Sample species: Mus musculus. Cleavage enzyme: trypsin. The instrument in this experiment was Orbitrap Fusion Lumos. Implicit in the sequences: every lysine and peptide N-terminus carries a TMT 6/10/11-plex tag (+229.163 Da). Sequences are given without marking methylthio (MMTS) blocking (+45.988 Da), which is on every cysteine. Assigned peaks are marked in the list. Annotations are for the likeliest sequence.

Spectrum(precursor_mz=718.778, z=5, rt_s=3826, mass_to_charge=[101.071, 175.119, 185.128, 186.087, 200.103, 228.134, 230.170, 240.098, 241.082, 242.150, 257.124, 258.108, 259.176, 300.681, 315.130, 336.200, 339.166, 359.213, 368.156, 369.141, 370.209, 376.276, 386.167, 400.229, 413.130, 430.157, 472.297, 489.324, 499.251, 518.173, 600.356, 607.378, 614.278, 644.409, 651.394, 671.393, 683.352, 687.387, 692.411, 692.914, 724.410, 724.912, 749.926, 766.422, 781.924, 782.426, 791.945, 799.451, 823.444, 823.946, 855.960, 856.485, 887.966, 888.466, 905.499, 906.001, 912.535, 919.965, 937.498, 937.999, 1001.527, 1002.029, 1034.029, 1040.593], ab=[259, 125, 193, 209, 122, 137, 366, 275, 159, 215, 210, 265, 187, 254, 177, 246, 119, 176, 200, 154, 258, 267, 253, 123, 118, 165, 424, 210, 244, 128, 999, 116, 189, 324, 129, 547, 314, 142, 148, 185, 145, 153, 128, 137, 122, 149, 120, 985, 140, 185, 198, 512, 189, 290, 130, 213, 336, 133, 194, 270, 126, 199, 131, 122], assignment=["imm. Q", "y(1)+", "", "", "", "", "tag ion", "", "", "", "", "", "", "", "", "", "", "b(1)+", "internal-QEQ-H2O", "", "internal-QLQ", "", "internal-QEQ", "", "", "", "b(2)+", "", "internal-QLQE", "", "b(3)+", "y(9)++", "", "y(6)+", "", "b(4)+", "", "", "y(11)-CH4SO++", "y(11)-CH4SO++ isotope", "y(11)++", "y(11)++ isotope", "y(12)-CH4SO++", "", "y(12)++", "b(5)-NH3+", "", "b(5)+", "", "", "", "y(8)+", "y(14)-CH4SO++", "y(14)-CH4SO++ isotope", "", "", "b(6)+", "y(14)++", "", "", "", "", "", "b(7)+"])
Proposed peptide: ELQAQLQEQQVQVEM[Oxidation]DM[Oxidation]SKPDLTAALR, probability 99%
Modified residues: oxidation on M15 and oxidation on M17
Calculated mass: 3588.8533 Da
Intensity explained: 54%
Backbone bonds with an ion: 14 of 26
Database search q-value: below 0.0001
From protein: Desmin (Des, P31001)
Measured neutral mass: 3588.854 Da